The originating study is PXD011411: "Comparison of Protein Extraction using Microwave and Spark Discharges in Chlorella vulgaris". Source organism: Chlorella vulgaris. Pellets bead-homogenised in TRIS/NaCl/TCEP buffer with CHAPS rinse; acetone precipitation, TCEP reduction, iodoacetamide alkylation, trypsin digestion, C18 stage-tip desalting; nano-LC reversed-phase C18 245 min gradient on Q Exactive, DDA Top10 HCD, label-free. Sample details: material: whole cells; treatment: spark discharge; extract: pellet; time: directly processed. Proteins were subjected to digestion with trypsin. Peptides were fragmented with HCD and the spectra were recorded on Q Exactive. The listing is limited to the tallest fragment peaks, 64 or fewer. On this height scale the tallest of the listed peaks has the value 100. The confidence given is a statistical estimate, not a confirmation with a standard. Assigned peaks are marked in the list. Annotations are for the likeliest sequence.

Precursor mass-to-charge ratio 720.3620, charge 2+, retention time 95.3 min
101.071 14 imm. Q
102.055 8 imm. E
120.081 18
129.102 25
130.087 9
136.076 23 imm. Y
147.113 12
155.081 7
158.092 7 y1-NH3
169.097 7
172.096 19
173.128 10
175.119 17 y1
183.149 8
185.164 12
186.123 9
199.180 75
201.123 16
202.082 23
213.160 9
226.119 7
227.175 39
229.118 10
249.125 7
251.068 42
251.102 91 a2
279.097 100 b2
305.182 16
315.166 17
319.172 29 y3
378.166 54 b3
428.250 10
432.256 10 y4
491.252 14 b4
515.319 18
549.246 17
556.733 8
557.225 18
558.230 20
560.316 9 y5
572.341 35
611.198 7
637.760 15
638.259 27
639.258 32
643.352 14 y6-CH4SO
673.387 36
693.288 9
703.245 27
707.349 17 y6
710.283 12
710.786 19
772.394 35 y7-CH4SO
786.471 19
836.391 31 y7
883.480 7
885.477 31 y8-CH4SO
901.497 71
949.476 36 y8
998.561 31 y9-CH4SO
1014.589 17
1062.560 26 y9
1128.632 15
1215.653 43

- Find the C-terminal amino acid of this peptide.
  The residue is arginine (R).

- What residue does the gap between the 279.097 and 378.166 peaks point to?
  The separation is 99.069, consistent with valine (V) at residue mass 99.068.

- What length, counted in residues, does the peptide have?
  Peptide length = 12 residues.

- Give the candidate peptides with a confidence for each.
  DYVLLEM[Oxidation]QIGSR 99%